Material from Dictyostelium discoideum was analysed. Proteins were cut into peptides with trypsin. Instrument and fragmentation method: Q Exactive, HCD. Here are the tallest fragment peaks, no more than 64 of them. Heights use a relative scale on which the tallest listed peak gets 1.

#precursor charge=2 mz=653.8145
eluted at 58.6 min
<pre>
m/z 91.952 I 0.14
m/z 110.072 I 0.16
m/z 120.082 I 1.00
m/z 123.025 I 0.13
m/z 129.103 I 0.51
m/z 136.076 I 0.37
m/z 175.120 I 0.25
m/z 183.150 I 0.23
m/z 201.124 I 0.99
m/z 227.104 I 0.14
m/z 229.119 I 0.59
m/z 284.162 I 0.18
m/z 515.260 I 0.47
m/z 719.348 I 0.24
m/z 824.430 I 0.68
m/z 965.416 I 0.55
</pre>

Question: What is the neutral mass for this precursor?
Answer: Evaluating 2 × (m/z − 1.00728) gives 1305.614 Da.

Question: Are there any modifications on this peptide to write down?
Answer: No, there is none to report.

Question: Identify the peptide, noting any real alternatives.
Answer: DLIDMGFPENR 0.99

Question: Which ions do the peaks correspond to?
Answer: 120.082 F immonium; 175.120 y1; 201.124 a2; 227.104 PE internal; 229.119 b2; 515.260 y4; 719.348 y6; 965.416 y8

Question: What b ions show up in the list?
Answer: b2.

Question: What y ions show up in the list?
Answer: y1, y4, y6 and y8.

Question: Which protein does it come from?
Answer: ZZ-type zinc finger-containing protein (DDB_G0276057, Q75JM6), residues 191 to 201.

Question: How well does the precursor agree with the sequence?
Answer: Since the calculated m/z is 653.8084, the error works out to +9.3 ppm.